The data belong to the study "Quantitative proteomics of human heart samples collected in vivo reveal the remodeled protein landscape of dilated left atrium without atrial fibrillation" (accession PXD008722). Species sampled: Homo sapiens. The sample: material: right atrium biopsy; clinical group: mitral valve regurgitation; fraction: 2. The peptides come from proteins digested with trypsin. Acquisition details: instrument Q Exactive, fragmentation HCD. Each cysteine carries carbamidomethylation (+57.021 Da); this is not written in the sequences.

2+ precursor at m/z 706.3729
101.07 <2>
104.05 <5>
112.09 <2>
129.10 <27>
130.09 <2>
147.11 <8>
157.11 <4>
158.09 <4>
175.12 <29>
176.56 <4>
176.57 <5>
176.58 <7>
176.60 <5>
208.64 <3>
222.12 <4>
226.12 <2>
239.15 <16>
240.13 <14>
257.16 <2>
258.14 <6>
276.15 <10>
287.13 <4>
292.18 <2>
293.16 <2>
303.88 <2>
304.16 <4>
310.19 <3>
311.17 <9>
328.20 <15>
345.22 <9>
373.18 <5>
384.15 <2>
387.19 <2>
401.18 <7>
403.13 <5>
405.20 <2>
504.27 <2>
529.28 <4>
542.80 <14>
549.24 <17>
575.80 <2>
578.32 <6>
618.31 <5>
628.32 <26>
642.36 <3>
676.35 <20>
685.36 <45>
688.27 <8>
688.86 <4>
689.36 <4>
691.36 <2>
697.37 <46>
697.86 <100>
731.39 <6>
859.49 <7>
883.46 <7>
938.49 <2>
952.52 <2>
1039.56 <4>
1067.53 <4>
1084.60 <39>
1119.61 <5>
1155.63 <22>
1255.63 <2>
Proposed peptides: {"SRERPSQPEGLR": "90%"}
Mods: none | Formula: C57H98N22O20 | Monoisotopic mass: 1410.7328 Da | Error: -1.1 ppm | Bond coverage: 5 of 11 | Source protein: Eukaryotic translation initiation factor 4 gamma 1 (EIF4G1, Q04637) | Residues: 1194-1205 | Taxon: Homo sapiens
Assignments: 697.86 -> precursor-NH3^2, 697.37 -> precursor-H2O^2, 175.12 -> y1, 328.20 -> y3-NH3, 345.22 -> y3, 883.46 -> y8, 373.18 -> b3, 1067.53 -> b9, 157.11 -> y1-H2O, 1039.56 -> y9, 158.09 -> y1-NH3, 529.28 -> b4, 112.09 -> imm. R-NH3, 938.49 -> b8, 101.07 -> imm. Q, 575.80 -> y10-H2O^2